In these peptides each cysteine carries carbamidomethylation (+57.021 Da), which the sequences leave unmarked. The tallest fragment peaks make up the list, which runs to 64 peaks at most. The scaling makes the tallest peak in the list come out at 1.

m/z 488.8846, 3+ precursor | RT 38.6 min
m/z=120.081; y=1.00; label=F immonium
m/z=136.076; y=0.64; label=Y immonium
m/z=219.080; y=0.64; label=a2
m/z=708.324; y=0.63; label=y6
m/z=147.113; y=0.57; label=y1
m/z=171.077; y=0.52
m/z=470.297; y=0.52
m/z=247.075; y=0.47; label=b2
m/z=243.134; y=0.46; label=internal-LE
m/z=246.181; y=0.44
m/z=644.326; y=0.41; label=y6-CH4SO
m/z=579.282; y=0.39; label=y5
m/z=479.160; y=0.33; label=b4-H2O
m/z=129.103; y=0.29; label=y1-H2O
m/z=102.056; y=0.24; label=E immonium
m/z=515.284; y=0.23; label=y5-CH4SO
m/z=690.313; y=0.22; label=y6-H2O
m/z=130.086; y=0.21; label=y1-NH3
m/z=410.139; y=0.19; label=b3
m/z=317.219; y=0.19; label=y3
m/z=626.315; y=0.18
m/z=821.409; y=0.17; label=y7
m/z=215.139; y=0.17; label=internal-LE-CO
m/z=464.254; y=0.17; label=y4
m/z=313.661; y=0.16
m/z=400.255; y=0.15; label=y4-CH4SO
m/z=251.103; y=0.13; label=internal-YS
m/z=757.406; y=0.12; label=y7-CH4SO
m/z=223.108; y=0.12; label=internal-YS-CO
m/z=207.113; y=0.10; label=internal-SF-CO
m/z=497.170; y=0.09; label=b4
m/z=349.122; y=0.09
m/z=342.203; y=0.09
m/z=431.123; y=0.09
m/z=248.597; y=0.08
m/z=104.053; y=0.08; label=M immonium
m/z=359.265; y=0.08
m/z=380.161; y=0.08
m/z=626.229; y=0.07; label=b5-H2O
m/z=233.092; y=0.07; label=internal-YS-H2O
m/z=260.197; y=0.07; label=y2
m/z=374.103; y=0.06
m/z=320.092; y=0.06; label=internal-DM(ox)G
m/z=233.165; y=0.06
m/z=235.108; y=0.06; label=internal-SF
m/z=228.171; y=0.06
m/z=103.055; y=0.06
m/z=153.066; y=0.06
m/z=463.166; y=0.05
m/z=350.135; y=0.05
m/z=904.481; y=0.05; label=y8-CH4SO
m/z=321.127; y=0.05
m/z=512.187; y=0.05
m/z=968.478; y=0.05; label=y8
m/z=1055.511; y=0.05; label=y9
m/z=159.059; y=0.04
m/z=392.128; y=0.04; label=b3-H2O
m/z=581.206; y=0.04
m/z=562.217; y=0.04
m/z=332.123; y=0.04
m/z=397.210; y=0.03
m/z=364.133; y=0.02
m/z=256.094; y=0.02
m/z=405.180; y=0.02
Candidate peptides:
1. DMYSFLEDM(ox)GLK	0.99
Chemical formula: C64H97N13O22S2
Precursor error: +0.5 ppm
Share of listed intensity explained: 74%
Bonds covered: 10 of 11
From protein: Alpha-2-macroglobulin (A2M, P01023)
Location: 665-676
Protein's organism: Homo sapiens
Neutral mass: 1463.632 Da
Residues whose order the peaks leave open: D1-M2

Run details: Organism(s): Homo sapiens. Sample details: material: blood plasma; clinical group: obesity; extract: undepleted plasma digest. Proteolysis was carried out with trypsin. Fragmented by HCD.